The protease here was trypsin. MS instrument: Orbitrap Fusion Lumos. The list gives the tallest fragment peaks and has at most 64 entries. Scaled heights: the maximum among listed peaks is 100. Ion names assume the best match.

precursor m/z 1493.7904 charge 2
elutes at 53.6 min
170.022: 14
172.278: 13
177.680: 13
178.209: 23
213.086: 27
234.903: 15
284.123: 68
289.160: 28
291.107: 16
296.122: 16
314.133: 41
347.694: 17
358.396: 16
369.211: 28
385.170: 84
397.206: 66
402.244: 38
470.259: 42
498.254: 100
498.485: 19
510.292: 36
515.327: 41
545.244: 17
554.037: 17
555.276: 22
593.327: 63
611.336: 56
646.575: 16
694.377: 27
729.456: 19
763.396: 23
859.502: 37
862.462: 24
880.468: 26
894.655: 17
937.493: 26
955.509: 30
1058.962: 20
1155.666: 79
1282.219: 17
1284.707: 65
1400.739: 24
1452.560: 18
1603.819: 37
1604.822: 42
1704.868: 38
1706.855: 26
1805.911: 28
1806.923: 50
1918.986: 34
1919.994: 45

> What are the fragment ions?
213.086 PD internal | 284.123 PDA internal | 289.160 y2 | 296.122 b3-H2O | 314.133 b3 | 385.170 b4 | 397.206 PDAI internal | 402.244 y3 | 470.259 a5 | 498.254 b5 | 510.292 PDAIL internal | 515.327 y4 | 593.327 b6-H2O | 611.336 b6 | 694.377 b7-H2O | 729.456 y6 | 880.468 b9-H2O | 937.493 b10-H2O | 955.509 b10 | 1155.666 y10 | 1284.707 y11 | 1603.819 y14 | 1604.822 y14 iso1 | 1704.868 y15 | 1805.911 y16 | 1806.923 y16 iso1 | 1918.986 y17 | 1919.994 y17 iso1

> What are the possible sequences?
TPDAILTSVGILTTGFDEPTVETIILNR, probability 99%